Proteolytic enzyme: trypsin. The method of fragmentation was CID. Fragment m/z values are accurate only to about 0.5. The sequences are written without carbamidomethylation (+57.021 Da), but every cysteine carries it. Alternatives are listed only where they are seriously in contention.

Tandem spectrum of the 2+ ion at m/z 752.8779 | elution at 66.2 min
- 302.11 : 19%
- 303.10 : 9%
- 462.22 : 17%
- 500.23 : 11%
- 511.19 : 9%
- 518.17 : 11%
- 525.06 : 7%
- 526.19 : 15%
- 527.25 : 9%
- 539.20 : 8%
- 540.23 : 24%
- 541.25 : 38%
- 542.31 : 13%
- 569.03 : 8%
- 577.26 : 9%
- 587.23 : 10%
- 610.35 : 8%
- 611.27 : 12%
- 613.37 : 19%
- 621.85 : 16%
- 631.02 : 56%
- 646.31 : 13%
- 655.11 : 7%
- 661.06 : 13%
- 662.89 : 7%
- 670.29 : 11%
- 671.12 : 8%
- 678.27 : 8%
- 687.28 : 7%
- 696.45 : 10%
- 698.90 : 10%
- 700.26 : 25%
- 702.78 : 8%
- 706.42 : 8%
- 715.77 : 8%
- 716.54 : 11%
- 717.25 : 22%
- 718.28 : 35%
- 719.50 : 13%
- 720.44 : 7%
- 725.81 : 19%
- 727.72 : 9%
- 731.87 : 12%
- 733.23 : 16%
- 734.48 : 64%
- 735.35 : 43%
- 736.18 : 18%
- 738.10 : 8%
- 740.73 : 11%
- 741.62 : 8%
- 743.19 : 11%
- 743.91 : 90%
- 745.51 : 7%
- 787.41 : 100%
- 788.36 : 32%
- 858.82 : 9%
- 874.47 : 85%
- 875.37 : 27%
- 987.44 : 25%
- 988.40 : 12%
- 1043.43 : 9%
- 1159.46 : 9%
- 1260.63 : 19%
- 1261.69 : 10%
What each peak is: 462.22 -> y4; 577.26 -> y5 +D; 787.41 -> y7 +PL; 874.47 -> y8 +S; 987.44 -> y9 +L; 1159.46 -> y11 +GD; 1260.63 -> y12 +T; 631.02 -> y12(2+); 696.45 -> y13(2+) +M; 518.17 -> b5; 718.28 -> b7 +LS; 1043.43 -> b10 +PLD; 687.28 -> y13-18(2+); 500.23 -> b5-18; 613.37 -> b6-18; 700.26 -> b7-18; 743.91 -> precursor-18(2+); 788.36 -> y7 13C; 875.37 -> y8 13C; 988.40 -> y9 13C; 1261.69 -> y12 13C
Plausible peptides: {"LMTGDLSPLDGMVR": "99%"}
Error: -0.9 ppm
Explained intensity: 51%
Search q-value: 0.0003
Measured neutral mass: 1503.741 Da
Order not shown by the fragments: G4-D5, P8-L9, G11-R14